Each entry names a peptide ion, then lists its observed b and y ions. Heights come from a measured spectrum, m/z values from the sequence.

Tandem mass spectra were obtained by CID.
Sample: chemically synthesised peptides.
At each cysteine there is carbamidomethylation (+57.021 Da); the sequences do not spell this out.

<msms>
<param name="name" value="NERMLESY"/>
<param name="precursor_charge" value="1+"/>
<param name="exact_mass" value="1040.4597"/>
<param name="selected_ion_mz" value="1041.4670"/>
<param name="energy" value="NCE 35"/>
<mz>400.194 511.240 531.234 642.280 644.318 773.361 798.381 860.393 927.424</mz>
<RelativeIntensity>0.11 0.01 0.02 0.02 0.12 0.81 1.00 0.52 0.06</RelativeIntensity>
<ann>"b(3)" "y(4)" "b(4)" "y(5)" "b(5)" "b(6)" "y(6)" "b(7)" "y(7)"</ann>
</msms>

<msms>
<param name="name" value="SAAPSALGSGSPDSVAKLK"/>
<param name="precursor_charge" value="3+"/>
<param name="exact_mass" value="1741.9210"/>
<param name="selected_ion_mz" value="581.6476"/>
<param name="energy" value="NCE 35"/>
<mz>230.114 230.168 260.197 323.218 327.166 380.732 388.292 414.198 429.258 459.329 472.774 485.235 501.285 544.801 558.397 573.312 598.320 629.854 645.429 655.341 665.372 708.888 742.373 757.415 760.456 792.933 798.915 799.394 828.452 857.509 886.427 944.541 983.479 1001.563 1088.595 1145.616 1185.538 1355.644</mz>
<RelativeIntensity>0.04 0.04 0.01 0.01 0.01 0.01 0.01 0.01 0.01 0.01 0.01 0.01 0.01 0.01 0.01 0.04 0.01 0.03 0.01 0.01 0.01 0.03 0.01 1.00 0.01 0.50 0.01 0.01 0.01 0.01 0.01 0.01 0.01 0.01 0.01 0.01 0.01 0.01</RelativeIntensity>
<ann>"b(3)" "y(4)^2+" "y(2)" "y(6)^2+" "b(4)" "y(7)^2+" "y(3)" "b(5)" "y(8)^2+" "y(4)" "y(9)^2+" "b(6)" "y(10)^2+" "y(11)^2+" "y(5)" "y(12)^2+" "b(7)" "y(13)^2+" "y(6)" "b(8)" "y(14)^2+" "y(15)^2+" "b(9)" "y(16)^2+" "y(7)" "y(17)^2+" "b(18)^2+" "b(10)" "y(18)^2+" "y(8)" "b(11)" "y(9)" "b(12)" "y(10)" "y(11)" "y(12)" "b(14)" "b(16)"</ann>
</msms>

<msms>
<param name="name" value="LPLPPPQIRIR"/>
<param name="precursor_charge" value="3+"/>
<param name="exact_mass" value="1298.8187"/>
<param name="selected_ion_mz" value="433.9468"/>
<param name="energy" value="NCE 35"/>
<mz>175.119 211.144 222.656 279.198 288.203 324.228 343.227 391.753 421.281 440.280 444.304 488.806 506.819 518.334 545.348 557.388 563.361 593.875 615.386 685.447 743.445 782.500 879.552 976.605 1012.630</mz>
<RelativeIntensity>0.01 0.18 0.01 0.01 0.01 0.12 0.01 0.02 0.01 0.07 0.01 1.00 0.01 0.01 0.65 0.03 0.01 0.18 0.01 0.01 0.01 0.01 0.01 0.01 0.01</RelativeIntensity>
<ann>"y(1)" "b(2)" "y(3)^2+" "y(4)^2+" "y(2)" "b(3)" "y(5)^2+" "y(6)^2+" "b(4)" "y(7)^2+" "y(3)" "y(8)^2+" "b(9)^2+" "b(5)" "y(9)^2+" "y(4)" "b(10)^2+" "y(10)^2+" "b(6)" "y(5)" "b(7)" "y(6)" "y(7)" "y(8)" "b(9)"</ann>
</msms>

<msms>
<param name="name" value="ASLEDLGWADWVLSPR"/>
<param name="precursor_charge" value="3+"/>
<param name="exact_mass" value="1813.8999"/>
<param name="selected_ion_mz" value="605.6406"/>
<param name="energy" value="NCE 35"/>
<mz>175.119 236.648 272.160 272.172 286.182 359.204 379.221 401.203 436.735 472.253 472.288 516.230 565.293 571.356 593.804 629.314 650.346 686.336 707.859 757.436 772.381 872.415 872.439 872.462 943.452 943.500 1058.479 1129.579 1186.600 1244.558 1299.684 1343.627 1414.711 1456.711</mz>
<RelativeIntensity>0.01 0.02 0.13 0.13 0.03 0.65 0.06 0.07 0.05 1.00 1.00 0.08 0.10 0.27 0.29 0.19 0.05 0.06 0.07 0.05 0.31 0.17 0.17 0.17 0.12 0.12 0.06 0.01 0.01 0.15 0.01 0.09 0.01 0.01</RelativeIntensity>
<ann>"y(1)" "y(4)^2+" "b(3)" "y(2)" "y(5)^2+" "y(3)" "y(6)^2+" "b(4)" "y(7)^2+" "y(8)^2+" "y(4)" "b(5)" "y(9)^2+" "y(5)" "y(10)^2+" "b(6)" "y(11)^2+" "b(7)" "y(12)^2+" "y(6)" "y(13)^2+" "b(8)" "y(15)^2+" "y(7)" "b(9)" "y(8)" "b(10)" "y(9)" "y(10)" "b(11)" "y(11)" "b(12)" "y(12)" "b(13)"</ann>
</msms>

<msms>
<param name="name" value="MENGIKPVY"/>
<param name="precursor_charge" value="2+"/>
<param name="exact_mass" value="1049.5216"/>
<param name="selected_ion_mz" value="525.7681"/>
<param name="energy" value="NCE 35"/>
<mz>182.081 261.090 281.150 310.194 337.171 375.133 378.202 385.697 432.155 435.231 460.248 506.297 545.239 619.381 673.334 676.403 770.387 790.446 869.455 919.488</mz>
<RelativeIntensity>0.44 0.48 0.03 0.01 0.01 0.12 0.31 0.02 0.08 0.18 0.04 0.61 0.37 0.13 0.13 0.26 0.03 1.00 0.98 0.12</RelativeIntensity>
<ann>"y(1)" "b(2)" "y(2)" "y(5)^2+" "b(6)^2+" "b(3)" "y(3)" "b(7)^2+" "b(4)" "b(8)^2+" "y(8)^2+" "y(4)" "b(5)" "y(5)" "b(6)" "y(6)" "b(7)" "y(7)" "b(8)" "y(8)"</ann>
</msms>

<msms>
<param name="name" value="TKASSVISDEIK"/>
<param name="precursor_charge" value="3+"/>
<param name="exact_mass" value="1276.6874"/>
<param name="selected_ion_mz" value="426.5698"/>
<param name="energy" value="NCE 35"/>
<mz>147.113 151.097 195.123 230.150 238.129 252.637 260.197 287.663 296.153 301.187 344.205 352.695 387.721 388.219 389.239 445.235 475.251 489.261 504.266 509.756 524.780 566.298 574.320 591.298 687.404 704.383 774.436 803.451 890.483 977.515 1018.505</mz>
<RelativeIntensity>0.02 0.01 0.01 0.04 0.01 0.01 0.04 0.24 0.15 0.01 0.58 0.89 0.14 0.14 0.04 0.04 0.07 0.01 0.15 0.04 0.03 0.07 0.80 1.00 0.08 0.42 0.01 0.01 0.01 0.01 0.01</RelativeIntensity>
<ann>"y(1)" "b(3)^2+" "y(3)^2+" "b(2)" "b(5)^2+" "y(4)^2+" "y(2)" "b(6)^2+" "y(5)^2+" "b(3)" "b(7)^2+" "y(6)^2+" "b(8)^2+" "b(4)" "y(3)" "b(9)^2+" "b(5)" "y(9)^2+" "y(4)" "b(10)^2+" "y(10)^2+" "b(11)^2+" "b(6)" "y(5)" "b(7)" "y(6)" "b(8)" "y(7)" "y(8)" "y(9)" "b(10)"</ann>
</msms>

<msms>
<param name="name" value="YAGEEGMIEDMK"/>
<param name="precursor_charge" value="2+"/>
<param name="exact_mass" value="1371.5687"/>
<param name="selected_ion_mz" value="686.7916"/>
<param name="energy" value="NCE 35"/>
<mz>235.108 278.153 292.129 393.180 412.188 421.172 476.709 522.223 541.231 550.214 569.741 605.260 607.236 635.307 738.276 766.347 823.369 851.360 952.411 980.403 1081.454 1095.430 1138.475 1209.513 1226.470</mz>
<RelativeIntensity>0.17 0.20 0.05 0.22 0.05 0.13 0.03 0.40 0.08 0.21 0.15 0.17 0.13 0.37 0.16 0.15 0.86 0.24 0.70 0.09 0.07 0.28 1.00 0.08 0.09</RelativeIntensity>
<ann>"b(2)" "y(2)" "b(3)" "y(3)" "y(7)^2+" "b(4)" "y(8)^2+" "y(4)" "y(9)^2+" "b(5)" "y(10)^2+" "y(11)^2+" "b(6)" "y(5)" "b(7)" "y(6)" "y(7)" "b(8)" "y(8)" "b(9)" "y(9)" "b(10)" "y(10)" "y(11)" "b(11)"</ann>
</msms>

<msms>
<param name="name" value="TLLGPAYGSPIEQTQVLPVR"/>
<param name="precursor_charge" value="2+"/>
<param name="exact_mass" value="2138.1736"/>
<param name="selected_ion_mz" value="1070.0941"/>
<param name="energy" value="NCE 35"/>
<mz>328.223 371.240 385.245 482.297 484.324 553.334 583.393 591.846 640.372 683.888 711.451 712.399 716.398 773.419 793.930 812.499 829.449 860.451 877.975 906.486 940.557 957.504 963.028 1019.570 1182.684 1199.631 1279.737 1327.689 1366.769 1423.790 1428.737 1556.796 1586.854 1655.864 1657.891 1754.944 1768.948 1811.965 1866.001 1925.049 1965.069</mz>
<RelativeIntensity>0.01 0.31 0.01 0.01 0.31 0.03 0.07 0.01 0.01 0.01 0.12 0.05 0.10 0.05 0.05 0.15 0.03 0.11 0.68 1.00 0.15 0.02 0.74 0.02 0.32 0.06 0.90 0.05 0.31 1.00 0.04 0.03 0.24 0.19 0.03 0.06 0.27 0.04 0.01 0.01 0.05</RelativeIntensity>
<ann>"b(3)" "y(3)" "b(4)" "b(5)" "y(4)" "b(6)" "y(5)" "y(10)^2+" "y(11)^2+" "y(12)^2+" "y(6)" "y(13)^2+" "b(7)" "b(8)" "y(14)^2+" "y(7)" "y(15)^2+" "b(9)" "y(16)^2+" "y(17)^2+" "y(8)" "b(10)" "y(18)^2+" "y(19)^2+" "y(10)" "b(12)" "y(11)" "b(13)" "y(12)" "y(13)" "b(14)" "b(15)" "y(14)" "b(16)" "y(15)" "y(16)" "b(17)" "y(17)" "b(18)" "y(18)" "b(19)"</ann>
</msms>

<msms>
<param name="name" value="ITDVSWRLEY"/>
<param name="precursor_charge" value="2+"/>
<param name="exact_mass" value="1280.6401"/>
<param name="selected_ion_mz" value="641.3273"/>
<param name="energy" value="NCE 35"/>
<mz>182.081 215.139 311.124 330.166 424.208 427.214 429.234 476.748 486.269 516.266 534.261 550.790 580.309 702.346 766.388 853.420 858.447 952.489 971.531 1067.516 1100.573 1168.563</mz>
<RelativeIntensity>0.03 0.12 0.04 0.17 0.06 0.01 0.20 0.01 0.05 0.08 0.01 1.00 0.23 0.06 0.34 0.76 0.22 0.12 0.24 0.38 0.34 0.07</RelativeIntensity>
<ann>"y(1)" "b(2)" "y(2)" "b(3)" "y(3)" "y(6)^2+" "b(4)" "y(7)^2+" "b(8)^2+" "b(5)" "y(8)^2+" "b(9)^2+" "y(4)" "b(6)" "y(5)" "y(6)" "b(7)" "y(7)" "b(8)" "y(8)" "b(9)" "y(9)"</ann>
</msms>

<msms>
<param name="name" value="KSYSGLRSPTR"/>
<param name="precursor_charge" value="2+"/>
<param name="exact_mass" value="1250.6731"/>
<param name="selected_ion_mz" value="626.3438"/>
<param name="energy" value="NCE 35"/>
<mz>175.119 216.134 262.129 276.167 308.680 365.222 373.219 379.198 393.733 437.249 440.238 460.251 466.230 518.780 539.288 562.296 636.335 729.437 786.458 792.436 873.490 879.468 976.521 1036.553 1077.569 1123.585</mz>
<RelativeIntensity>0.03 0.10 0.01 0.12 0.08 0.04 0.34 0.05 0.15 0.19 0.05 0.86 0.10 1.00 0.22 0.90 0.08 0.16 0.11 0.69 0.19 0.31 0.43 0.05 0.68 0.10</RelativeIntensity>
<ann>"y(1)" "b(2)" "b(5)^2+" "y(2)" "y(5)^2+" "y(6)^2+" "y(3)" "b(3)" "y(7)^2+" "y(8)^2+" "b(8)^2+" "y(4)" "b(4)" "y(9)^2+" "b(10)^2+" "y(10)^2+" "b(6)" "y(6)" "y(7)" "b(7)" "y(8)" "b(8)" "b(9)" "y(9)" "b(10)" "y(10)"</ann>
</msms>

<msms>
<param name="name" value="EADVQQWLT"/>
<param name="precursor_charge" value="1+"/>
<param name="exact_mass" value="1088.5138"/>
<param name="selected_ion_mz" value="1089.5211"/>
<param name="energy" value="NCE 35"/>
<mz>316.114 415.182 419.229 543.241 547.287 671.299 675.346 774.414 857.379 889.441 960.479 970.463</mz>
<RelativeIntensity>0.01 0.01 0.01 0.02 0.04 0.12 0.05 0.01 0.45 0.01 0.01 1.00</RelativeIntensity>
<ann>"b(3)" "b(4)" "y(3)" "b(5)" "y(4)" "b(6)" "y(5)" "y(6)" "b(7)" "y(7)" "y(8)" "b(8)"</ann>
</msms>

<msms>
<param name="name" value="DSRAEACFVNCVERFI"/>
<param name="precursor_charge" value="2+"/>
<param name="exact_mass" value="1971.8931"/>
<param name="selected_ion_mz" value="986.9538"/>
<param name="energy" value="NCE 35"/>
<mz>279.170 359.167 430.204 435.271 469.195 518.729 518.766 559.247 564.314 592.300 630.284 655.766 663.382 672.315 705.300 769.822 772.355 790.315 823.413 847.872 885.924 921.406 929.440 937.383 937.456 1036.452 1036.524 1150.495 1183.593 1310.525 1343.624 1409.594 1414.661 1538.636 1543.703 1614.740 1694.737</mz>
<RelativeIntensity>0.01 0.01 0.01 0.04 0.01 0.01 0.01 0.02 0.01 0.01 0.02 0.01 0.01 0.01 0.02 0.01 0.02 0.03 0.02 0.08 0.05 0.20 1.00 0.08 0.08 0.04 0.04 0.02 0.02 0.01 0.03 0.01 0.06 0.03 0.02 0.02 0.01</RelativeIntensity>
<ann>"y(2)" "b(3)" "b(4)" "y(3)" "b(8)^2+" "b(9)^2+" "y(8)^2+" "b(5)" "y(4)" "y(9)^2+" "b(6)" "b(11)^2+" "y(5)" "y(10)^2+" "b(12)^2+" "b(13)^2+" "y(12)^2+" "b(7)" "y(6)" "b(14)^2+" "y(14)^2+" "b(15)^2+" "y(15)^2+" "b(8)" "y(7)" "b(9)" "y(8)" "b(10)" "y(9)" "b(11)" "y(10)" "b(12)" "y(11)" "b(13)" "y(12)" "y(13)" "b(14)"</ann>
</msms>

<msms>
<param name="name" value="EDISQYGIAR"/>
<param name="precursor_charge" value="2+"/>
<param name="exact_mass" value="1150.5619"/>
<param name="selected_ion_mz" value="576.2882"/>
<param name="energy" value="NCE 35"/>
<mz>175.119 245.077 246.156 290.166 354.195 358.161 359.240 397.711 416.262 445.193 454.253 511.767 579.325 707.383 736.315 793.336 794.416 906.420 907.500 977.457 1022.527</mz>
<RelativeIntensity>0.08 0.14 0.56 0.01 0.01 0.12 0.16 0.11 1.00 0.09 0.14 0.01 0.03 0.31 0.13 0.03 0.73 0.10 0.20 0.05 0.01</RelativeIntensity>
<ann>"y(1)" "b(2)" "y(2)" "y(5)^2+" "y(6)^2+" "b(3)" "y(3)" "y(7)^2+" "y(4)" "b(4)" "y(8)^2+" "y(9)^2+" "y(5)" "y(6)" "b(6)" "b(7)" "y(7)" "b(8)" "y(8)" "b(9)" "y(9)"</ann>
</msms>

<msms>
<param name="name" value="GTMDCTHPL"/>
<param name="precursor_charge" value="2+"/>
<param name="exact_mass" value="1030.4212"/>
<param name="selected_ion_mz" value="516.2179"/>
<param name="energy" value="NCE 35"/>
<mz>159.076 229.155 234.134 290.117 314.150 366.214 371.663 402.144 405.144 437.183 450.671 467.261 487.707 565.174 627.292 666.222 742.319 803.281 873.359 900.334</mz>
<RelativeIntensity>0.03 0.08 0.01 0.01 0.01 0.14 0.01 0.03 0.10 1.00 0.50 0.23 0.04 0.06 0.16 0.06 0.38 0.11 0.24 0.01</RelativeIntensity>
<ann>"b(2)" "y(2)" "y(4)^2+" "b(3)" "y(5)^2+" "y(3)" "y(6)^2+" "b(7)^2+" "b(4)" "y(7)^2+" "b(8)^2+" "y(4)" "y(8)^2+" "b(5)" "y(5)" "b(6)" "y(6)" "b(7)" "y(7)" "b(8)"</ann>
</msms>